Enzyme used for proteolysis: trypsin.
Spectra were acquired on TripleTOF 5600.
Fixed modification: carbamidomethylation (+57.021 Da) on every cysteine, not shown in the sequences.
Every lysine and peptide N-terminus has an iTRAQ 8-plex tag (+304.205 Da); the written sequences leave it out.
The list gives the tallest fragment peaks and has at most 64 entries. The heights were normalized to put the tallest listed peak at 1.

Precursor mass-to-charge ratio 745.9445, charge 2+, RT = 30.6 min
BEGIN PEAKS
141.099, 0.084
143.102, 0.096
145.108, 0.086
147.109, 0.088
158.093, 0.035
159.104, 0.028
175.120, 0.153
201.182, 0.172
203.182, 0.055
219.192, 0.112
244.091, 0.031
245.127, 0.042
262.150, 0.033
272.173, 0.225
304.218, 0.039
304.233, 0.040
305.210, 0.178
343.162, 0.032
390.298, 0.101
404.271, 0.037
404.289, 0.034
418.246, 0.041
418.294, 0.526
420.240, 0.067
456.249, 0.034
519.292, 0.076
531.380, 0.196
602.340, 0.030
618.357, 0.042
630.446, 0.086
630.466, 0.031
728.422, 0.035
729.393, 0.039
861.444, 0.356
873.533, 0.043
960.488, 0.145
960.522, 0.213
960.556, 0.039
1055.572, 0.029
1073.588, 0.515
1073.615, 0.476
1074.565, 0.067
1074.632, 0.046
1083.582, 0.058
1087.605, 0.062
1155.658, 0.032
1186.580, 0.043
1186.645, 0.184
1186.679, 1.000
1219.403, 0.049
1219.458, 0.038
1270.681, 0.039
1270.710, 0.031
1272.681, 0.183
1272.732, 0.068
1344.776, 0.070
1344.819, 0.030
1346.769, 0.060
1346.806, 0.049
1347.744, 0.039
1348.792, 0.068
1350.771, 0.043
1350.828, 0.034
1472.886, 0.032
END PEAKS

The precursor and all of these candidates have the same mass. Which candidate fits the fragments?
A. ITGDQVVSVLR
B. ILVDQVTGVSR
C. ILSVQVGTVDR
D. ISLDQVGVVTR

Answer: B
b and y ions with a match: 3 for A, 12 for B, 5 for C and 4 for D.

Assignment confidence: secure
Interpreted peaks: 158.093: y1-NH3 | 175.120: y1 | 245.127: y2-NH3 | 262.150: y2 | 305.210: intact tag | 343.162: VDQ internal | 390.298: a1 | 418.246: y4 | 418.294: b1 | 519.292: y5 | 531.380: b2 | 618.357: y6 | 630.446: b3 | 729.393: y7-NH3 | 861.444: y8 | 873.533: b5 | 960.522: y9 | 1055.572: y10-H2O | 1073.588: y10